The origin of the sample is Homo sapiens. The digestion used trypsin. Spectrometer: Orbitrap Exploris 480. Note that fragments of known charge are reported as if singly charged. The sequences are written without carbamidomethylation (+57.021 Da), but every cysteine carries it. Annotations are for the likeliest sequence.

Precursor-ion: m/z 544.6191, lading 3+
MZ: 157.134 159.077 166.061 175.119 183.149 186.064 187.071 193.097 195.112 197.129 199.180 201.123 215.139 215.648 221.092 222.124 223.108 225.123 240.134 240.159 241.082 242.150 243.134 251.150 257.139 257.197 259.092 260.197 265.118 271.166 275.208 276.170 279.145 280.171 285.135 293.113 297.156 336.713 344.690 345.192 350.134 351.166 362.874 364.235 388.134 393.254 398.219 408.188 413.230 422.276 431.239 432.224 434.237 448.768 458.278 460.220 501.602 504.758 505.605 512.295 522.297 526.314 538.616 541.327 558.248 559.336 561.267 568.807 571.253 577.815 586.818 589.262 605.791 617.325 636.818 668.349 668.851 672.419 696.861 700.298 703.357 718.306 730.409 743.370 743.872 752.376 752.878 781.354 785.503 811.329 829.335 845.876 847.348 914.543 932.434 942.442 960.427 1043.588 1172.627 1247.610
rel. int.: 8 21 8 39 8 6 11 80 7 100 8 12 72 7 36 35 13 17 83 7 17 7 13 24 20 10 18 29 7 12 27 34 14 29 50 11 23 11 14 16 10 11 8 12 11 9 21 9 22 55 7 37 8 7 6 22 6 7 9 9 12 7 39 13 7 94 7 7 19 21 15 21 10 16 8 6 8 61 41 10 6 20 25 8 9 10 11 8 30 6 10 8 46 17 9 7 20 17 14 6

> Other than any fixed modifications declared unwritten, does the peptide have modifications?
Reportable modification: yes; cyclisation to pyroglutamate on the N-terminus.

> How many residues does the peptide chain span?
13 amino acid residues.

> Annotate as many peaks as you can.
[(275.21, "y2"), (422.28, "y3"), (559.34, "y4"), (280.17, "y4++"), (672.42, "y5"), (336.71, "y5++"), (785.50, "y6"), (393.25, "y6++"), (914.54, "y7"), (1043.59, "y8"), (522.30, "y8++"), (1172.63, "y9"), (586.82, "y9++"), (668.35, "y10++"), (696.86, "y11++"), (240.13, "b2"), (297.16, "b3"), (460.22, "b4"), (589.26, "b5"), (718.31, "b6"), (847.35, "b7"), (960.43, "b8"), (605.79, "b10++"), (743.37, "b12++"), (257.20, "y2-H2O"), (541.33, "y4-H2O"), (448.77, "y7-H2O++"), (577.82, "y9-H2O++"), (222.12, "b2-H2O"), (223.11, "b2-NH3"), (279.15, "b3-H2O"), (571.25, "b5-H2O"), (700.30, "b6-H2O"), (829.34, "b7-H2O"), (432.22, "a4"), (561.27, "a5"), (932.43, "a8"), (538.62, "p-H2O+++"), (193.10, "int(GY-CO)"), (215.14, "int(EI-CO)"), (221.09, "int(GY)"), (225.12, "int(EI-H2O)"), (241.08, "int(EE-H2O)"), (243.13, "int(EI)"), (251.15, "int(IH)"), (257.14, "int(HF-CO)"), (259.09, "int(EE)"), (265.12, "int(YE-CO)"), (276.17, "int(FK)"), (285.14, "int(HF)"), (293.11, "int(YE)"), (350.13, "int(GYE)"), (364.24, "int(IIH)"), (388.13, "int(EEE)"), (398.22, "int(IHF)"), (413.23, "int(HFK)"), (526.31, "int(IHFK)"), (668.85, "y10++ isotope"), (743.87, "b12++ isotope")]

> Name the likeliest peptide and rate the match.
(-17.03)-QKGYEEEIIHFKK
Confidence: 99%
Not ruled out: none